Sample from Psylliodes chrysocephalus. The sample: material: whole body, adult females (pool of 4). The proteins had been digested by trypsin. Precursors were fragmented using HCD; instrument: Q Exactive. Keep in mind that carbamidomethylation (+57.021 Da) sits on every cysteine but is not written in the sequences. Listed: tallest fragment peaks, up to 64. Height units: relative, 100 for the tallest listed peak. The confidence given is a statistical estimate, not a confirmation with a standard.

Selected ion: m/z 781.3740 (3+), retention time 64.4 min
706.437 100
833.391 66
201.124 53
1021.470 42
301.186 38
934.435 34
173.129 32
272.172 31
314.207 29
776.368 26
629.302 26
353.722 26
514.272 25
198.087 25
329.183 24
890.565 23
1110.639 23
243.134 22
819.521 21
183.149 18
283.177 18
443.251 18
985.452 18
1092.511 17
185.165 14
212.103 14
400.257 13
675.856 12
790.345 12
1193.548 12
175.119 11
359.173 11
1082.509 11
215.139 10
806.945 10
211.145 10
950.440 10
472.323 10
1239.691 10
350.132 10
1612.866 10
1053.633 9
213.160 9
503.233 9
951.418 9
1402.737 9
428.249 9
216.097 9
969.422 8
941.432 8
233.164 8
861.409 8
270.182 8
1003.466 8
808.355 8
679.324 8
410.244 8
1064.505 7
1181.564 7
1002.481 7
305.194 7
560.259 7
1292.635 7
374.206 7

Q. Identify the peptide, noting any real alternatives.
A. {"SLIEPNFSGGFTASTGFDNQPR": "99%"}

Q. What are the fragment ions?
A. 175.119 -> y1, 272.172 -> y2, 514.272 -> y4, 629.302 -> y5, 776.368 -> y6, 833.391 -> y7, 934.435 -> y8, 1021.470 -> y9, 1092.511 -> y10, 1193.548 -> y11, 950.440 -> y18++, 201.124 -> b2, 314.207 -> b3, 443.251 -> b4, 1002.481 -> b10, 1003.466 -> y9-H2O, 941.432 -> y18-H2O++, 985.452 -> b10-NH3, 173.129 -> a2, 212.103 -> internal PN, 215.139 -> internal IE-CO, 243.134 -> internal IE, 359.173 -> internal PNF

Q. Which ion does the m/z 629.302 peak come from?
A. Assignment for m/z 629.302: y5, i.e. the last 5 residues (DNQPR), charge 1+.

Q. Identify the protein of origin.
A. Presequence protease, mitochondrial (PSYICH_LOCUS6277, A0A9P0CNM9), residues 367 to 388.

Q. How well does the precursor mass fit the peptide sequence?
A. Theory gives m/z 781.3731; the error is then +1.1 ppm.